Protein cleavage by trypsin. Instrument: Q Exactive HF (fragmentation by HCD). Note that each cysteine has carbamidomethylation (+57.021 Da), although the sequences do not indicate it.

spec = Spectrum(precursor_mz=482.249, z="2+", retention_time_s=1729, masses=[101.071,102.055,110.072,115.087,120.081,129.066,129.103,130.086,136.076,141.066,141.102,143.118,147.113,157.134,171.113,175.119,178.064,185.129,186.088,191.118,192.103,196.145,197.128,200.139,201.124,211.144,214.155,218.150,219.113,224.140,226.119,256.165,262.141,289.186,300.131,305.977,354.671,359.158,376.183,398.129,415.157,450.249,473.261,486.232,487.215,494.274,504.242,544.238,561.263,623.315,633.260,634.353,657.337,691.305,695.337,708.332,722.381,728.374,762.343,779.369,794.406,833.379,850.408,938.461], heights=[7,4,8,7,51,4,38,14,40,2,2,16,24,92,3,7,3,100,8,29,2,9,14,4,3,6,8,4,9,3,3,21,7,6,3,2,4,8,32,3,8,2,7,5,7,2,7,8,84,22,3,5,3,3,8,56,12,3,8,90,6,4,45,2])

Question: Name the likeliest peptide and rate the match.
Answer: LAAFGQNDK (prob. 99%)

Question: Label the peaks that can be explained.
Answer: 101.071 immonium Q, 120.081 immonium F, 129.103 y(1)-H2O, 130.086 y(1)-NH3, 147.113 y(1), 157.134 a(2), 185.129 b(2), 186.088 internal GQ, 191.118 internal AF-CO, 219.113 internal AF, 256.165 b(3), 262.141 y(2), 300.131 internal GQN, 354.671 y(6)++, 359.158 y(3)-NH3, 376.183 y(3), 415.157 internal GQND, 486.232 y(4)-H2O, 487.215 y(4)-NH3, 504.242 y(4), 544.238 y(5)-NH3, 561.263 y(5), 691.305 y(6)-NH3, 708.332 y(6), 762.343 y(7)-NH3, 779.369 y(7), 833.379 y(8)-NH3, 850.408 y(8)

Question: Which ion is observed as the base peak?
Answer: m/z 185.129 is due to b(2), that is, the first 2 residues (LA), charge 1+.

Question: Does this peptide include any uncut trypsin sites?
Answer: The peptide contains none.

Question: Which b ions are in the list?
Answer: b2 and b3.

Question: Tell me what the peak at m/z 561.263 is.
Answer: Peak at m/z 561.263, assigned y(5): the last 5 residues (GQNDK), charge 1+.